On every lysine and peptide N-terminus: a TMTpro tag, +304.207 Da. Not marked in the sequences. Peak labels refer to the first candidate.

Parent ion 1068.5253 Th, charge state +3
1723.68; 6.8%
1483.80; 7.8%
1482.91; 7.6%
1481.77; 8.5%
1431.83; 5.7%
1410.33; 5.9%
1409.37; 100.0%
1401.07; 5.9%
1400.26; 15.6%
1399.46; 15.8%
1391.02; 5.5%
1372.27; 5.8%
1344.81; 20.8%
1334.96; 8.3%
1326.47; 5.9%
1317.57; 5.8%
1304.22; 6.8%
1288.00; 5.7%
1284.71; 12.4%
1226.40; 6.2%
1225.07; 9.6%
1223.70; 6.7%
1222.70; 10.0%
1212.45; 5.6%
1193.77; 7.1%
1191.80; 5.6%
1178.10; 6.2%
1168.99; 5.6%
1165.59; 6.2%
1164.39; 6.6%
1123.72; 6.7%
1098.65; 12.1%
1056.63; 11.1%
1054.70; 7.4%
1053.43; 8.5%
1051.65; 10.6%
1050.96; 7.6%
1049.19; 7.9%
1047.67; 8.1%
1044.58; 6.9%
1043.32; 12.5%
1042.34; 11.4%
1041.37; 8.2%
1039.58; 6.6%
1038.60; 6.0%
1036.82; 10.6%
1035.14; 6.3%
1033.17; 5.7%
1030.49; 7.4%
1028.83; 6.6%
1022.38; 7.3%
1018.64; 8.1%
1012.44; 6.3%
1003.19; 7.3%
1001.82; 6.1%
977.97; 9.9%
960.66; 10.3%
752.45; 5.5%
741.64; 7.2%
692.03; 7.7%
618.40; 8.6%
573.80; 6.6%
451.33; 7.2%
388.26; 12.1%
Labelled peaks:
1098.65  y(9)+
1284.71  y(10)+
1431.83  y(11)+
1041.37  y(16)++
1123.72  b(7)+
1222.70  b(8)+
960.66  b(13)++
1053.43  b(14)++
1044.58  b(14)-H2O++
1223.70  b(8)+ isotope
Candidate sequences: {"FGEENIEVYHSYFWPLEWTIPSR": "90%"}
PTMs: only the fixed ones | Elemental formula: C147[13C]7H212N32[15N]2O41 | Mass error: -5.7 ppm | Bonds covered: 5 of 22 | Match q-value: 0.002 | Source protein: Thioredoxin reductase 1, cytoplasmic (TXNRD1, Q16881) | Protein's organism: Homo sapiens | Observed mass: 3202.554 Da | Order not fixed by the main ion series: F1-E7, Y9-Y12, P15-R23

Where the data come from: The specimen is from Homo sapiens. Experimental condition: strain: HEK293T; material: cultured cells; extract: AHA-labelled newly synthesized proteins, streptavidin enrichment. enzyme=trypsin. Data were collected with CID fragmentation on Orbitrap Fusion Lumos. Low-resolution MS/MS; allow 0.5 m/z on fragment masses.